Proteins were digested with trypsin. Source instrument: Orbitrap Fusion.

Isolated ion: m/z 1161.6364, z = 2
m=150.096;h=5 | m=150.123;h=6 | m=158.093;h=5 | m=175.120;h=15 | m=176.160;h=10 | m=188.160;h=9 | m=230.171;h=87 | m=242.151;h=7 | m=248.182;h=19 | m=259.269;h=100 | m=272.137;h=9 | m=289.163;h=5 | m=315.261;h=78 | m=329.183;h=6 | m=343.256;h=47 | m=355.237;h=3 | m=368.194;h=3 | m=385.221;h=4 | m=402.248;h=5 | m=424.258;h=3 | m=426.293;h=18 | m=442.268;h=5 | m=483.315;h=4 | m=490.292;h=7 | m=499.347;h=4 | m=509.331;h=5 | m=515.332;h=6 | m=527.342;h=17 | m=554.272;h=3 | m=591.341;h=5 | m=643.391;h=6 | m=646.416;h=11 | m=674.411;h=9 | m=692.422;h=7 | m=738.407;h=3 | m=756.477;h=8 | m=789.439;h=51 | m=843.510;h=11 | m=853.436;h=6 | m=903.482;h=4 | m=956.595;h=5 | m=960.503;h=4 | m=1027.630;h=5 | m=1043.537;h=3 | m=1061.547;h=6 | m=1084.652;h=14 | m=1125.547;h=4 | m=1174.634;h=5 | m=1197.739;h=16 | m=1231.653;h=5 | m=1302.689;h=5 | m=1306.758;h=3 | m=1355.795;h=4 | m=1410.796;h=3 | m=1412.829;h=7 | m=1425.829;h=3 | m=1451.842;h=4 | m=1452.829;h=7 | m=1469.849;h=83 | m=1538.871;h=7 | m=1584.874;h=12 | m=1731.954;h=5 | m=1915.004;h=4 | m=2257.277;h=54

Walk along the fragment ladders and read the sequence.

Precursor (2+) at m/z 1161.6364: neutral mass 2321.258 Da.

The y ladder begins at 19.018 (water plus a proton) and is read from the C-terminus:
y1 175.120: +156.102 = R
y2 289.163: +114.043 = N
y3 402.248: +113.085 = L/I
y4 515.332: +113.084 = L/I
y5 643.391: +128.059 = Q
y6 756.477: +113.086 = L/I
y7 843.510: +87.033 = S
y8 956.595: +113.085 = L/I
y9 1027.630: +71.035 = A
y10 1084.652: +57.022 = G
y11 1197.739: +113.087 = L/I
y13 1355.795: +158.056 = a gap that fits A + S, or G + T (order open)
y14 1412.829: +57.034 = G
y15 1469.849: +57.020 = G
y16 1584.874: +115.025 = D
y17 1731.954: +147.080 = F
MH+ - last y ion: 590.31 = an unread stretch

Beginning at a proton (1.007), read the b ions from the N-terminus:
b1 343.256: +342.249 = L/I with the terminal +229.16
b2 490.292: +147.036 = M(+15.99)
b3 591.341: +101.049 = T
b4 738.407: +147.066 = F
b5 853.436: +115.029 = D
b ion 1125.547: +272.111 = an unread stretch

Reading, N- to C-terminus: [+229.1629]-LM[+15.9949]TFDGG[158.056]LGALSLQLLNR (unresolved stretches are given as masses). Leu and Ile weigh the same, so both are written L.

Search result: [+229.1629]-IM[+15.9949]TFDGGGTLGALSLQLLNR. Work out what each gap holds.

158.056 Da is GT, whose residues add up to 158.069.
Total: 2321.262 Da calculated, 2321.258 Da from the precursor.

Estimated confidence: 0.99
Matched peaks:
| m/z | ion |
|---|---|
| 158.093 | y1-NH3 |
| 175.120 | y1 |
| 230.171 | intact tag |
| 242.151 | internal LQ |
| 272.137 | y2-NH3 |
| 289.163 | y2 |
| 315.261 | a1 |
| 329.183 | internal SLQ |
| 343.256 | b1 |
| 355.237 | internal LQL |
| 385.221 | y3-NH3 |
| 402.248 | y3 |
| 426.293 | b2-CH4SO |
| 442.268 | internal LSLQ |
| 490.292 | b2 |
| 515.332 | y4 |
| 527.342 | b3-CH4SO |
| 591.341 | b3 |
| 643.391 | y5 |
| 674.411 | b4-CH4SO |
| 738.407 | b4 |
| 756.477 | y6 |
| 789.439 | b5-CH4SO |
| 843.510 | y7 |
| 853.436 | b5 |
| 903.482 | b7-CH4SO |
| 956.595 | y8 |
| 960.503 | b8-CH4SO |
| 1027.630 | y9 |
| 1061.547 | b9-CH4SO |
| 1084.652 | y10 |
| 1125.547 | b9 |
| 1174.634 | b10-CH4SO |
| 1197.739 | y11 |
| 1231.653 | b11-CH4SO |
| 1302.689 | b12-CH4SO |
| 1355.795 | y13 |
| 1412.829 | y14 |
| 1451.842 | y15-H2O |
| 1452.829 | y15-NH3 |
| 1469.849 | y15 |
| 1584.874 | y16 |
| 1731.954 | y17 |